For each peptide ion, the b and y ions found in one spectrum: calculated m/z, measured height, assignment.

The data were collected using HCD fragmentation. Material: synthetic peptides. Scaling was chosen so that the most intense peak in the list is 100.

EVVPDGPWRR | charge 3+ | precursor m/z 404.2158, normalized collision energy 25
442.23	100 = y7++;
336.19	46 = y5++;
491.76	25 = y8++;
393.70	6 = y6++;
229.12	4 = b2;
175.12	2 = y1;
541.30	2 = y9++

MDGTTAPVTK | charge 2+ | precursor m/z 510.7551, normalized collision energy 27
774.44	100 = y8;
889.46	84 = y9;
616.37	65 = y6;
247.07	56 = b2;
444.28	38 = y4;
515.32	24 = y5;
717.41	14 = y7;
304.10	12 = b3;
248.16	10 = y2;
405.14	9 = b4;
147.11	5 = y1;
577.23	2 = b6;
347.23	1 = y3

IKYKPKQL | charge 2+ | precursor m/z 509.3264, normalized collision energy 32
485.31	100 = y4;
776.47	95 = y6;
452.78	53 = y7++;
242.19	26 = b2;
613.40	25 = y5;
904.56	22 = y7;
405.25	14 = b3;
443.78	14 = b7++;
260.16	13 = y2;
758.49	8 = b6;
388.26	6 = y3;
132.10	4 = y1

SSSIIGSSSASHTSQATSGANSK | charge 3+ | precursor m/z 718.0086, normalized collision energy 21
832.88	100 = y18++;
889.42	61 = y19++;
375.19	18 = b4;
488.27	17 = b5;
804.37	17 = y17++;
709.33	11 = b15++;
989.48	10 = y21++;
760.85	7 = y16++;
664.33	5 = y7;
673.82	5 = y14++;
945.96	5 = y20++;
175.07	4 = b2;
262.10	4 = b3;
735.36	4 = y8;
795.37	4 = b17++;
476.25	3 = y5;
563.28	3 = y6;
638.30	2 = y13++;
867.40	2 = b19++;
950.45	2 = y10

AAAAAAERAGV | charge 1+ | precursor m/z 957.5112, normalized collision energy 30
402.25	100 = y4;
712.37	90 = b8;
356.19	64 = b5;
427.23	50 = b6;
285.16	40 = b4;
556.27	27 = b7;
214.12	23 = b3;
783.41	20 = b9;
840.43	14 = b10;
531.29	11 = y5;
673.36	10 = y7;
602.33	6 = y6;
744.40	6 = y8;
143.08	5 = b2

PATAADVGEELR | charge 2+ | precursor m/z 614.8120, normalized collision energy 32
1060.53	100 = y10;
169.10	88 = b2;
888.44	83 = y8;
702.38	74 = y6;
817.41	66 = y7;
603.31	62 = y5;
959.48	60 = y9;
270.14	53 = b3;
1131.56	47 = y11;
175.12	28 = y1;
288.20	24 = y2;
341.18	21 = b4;
527.25	18 = b6;
412.22	12 = b5;
417.25	9 = y3;
546.29	5 = y4;
626.31	3 = b7;
530.77	2 = y10++

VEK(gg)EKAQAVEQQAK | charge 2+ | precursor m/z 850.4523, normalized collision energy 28
736.40	100 = y12++;
972.51	74 = y9;
1100.61	45 = y10;
1097.59	40 = b9;
603.31	34 = y5;
773.42	33 = y7;
1226.64	32 = b10;
1229.65	32 = y11;
471.26	31 = b3;
901.47	29 = y8;
800.92	28 = y13++;
998.53	27 = b8;
600.30	25 = b4;
741.88	25 = b12++;
777.40	25 = b13++;
799.43	25 = b6;
474.27	22 = y4;
927.49	22 = b7;
218.15	19 = y2;
346.21	17 = y3;
728.39	17 = b5;
677.85	13 = b11++;
147.11	12 = y1;
702.38	12 = y6;
1354.70	11 = b11;
1482.75	11 = b12

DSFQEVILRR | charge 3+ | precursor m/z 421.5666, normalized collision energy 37
175.12	100 = y1;
457.28	93 = y7++;
530.82	61 = y8++;
393.25	57 = y6++;
328.73	49 = y5++;
203.07	20 = b2;
279.20	13 = y4++;
557.39	13 = y4;
444.30	11 = y3;
656.46	11 = y5;
574.33	10 = y9++;
785.50	9 = y6;
331.22	5 = y2;
222.66	4 = y3++

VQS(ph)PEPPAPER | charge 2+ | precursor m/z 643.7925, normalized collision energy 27
666.36	100 = y6;
892.45	54 = y8;
333.68	34 = y6++;
228.13	27 = b2;
1059.45	25 = y9;
401.21	23 = y3;
395.13	22 = b3;
621.23	21 = b5;
569.30	10 = y5;
175.12	5 = y1;
530.23	5 = y9++;
795.40	5 = y7;
446.73	4 = y8++;
472.25	4 = y4;
886.37	4 = b8

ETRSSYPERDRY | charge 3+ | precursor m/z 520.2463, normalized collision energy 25
611.28	100 = b10++;
305.16	54 = y4++;
338.18	54 = y2;
586.77	54 = y9++;
543.25	38 = y8++;
724.33	31 = b6;
418.21	23 = y6++;
499.74	15 = y7++;
553.76	15 = b9++;
561.26	15 = b5;
950.42	15 = b8;
453.21	8 = y3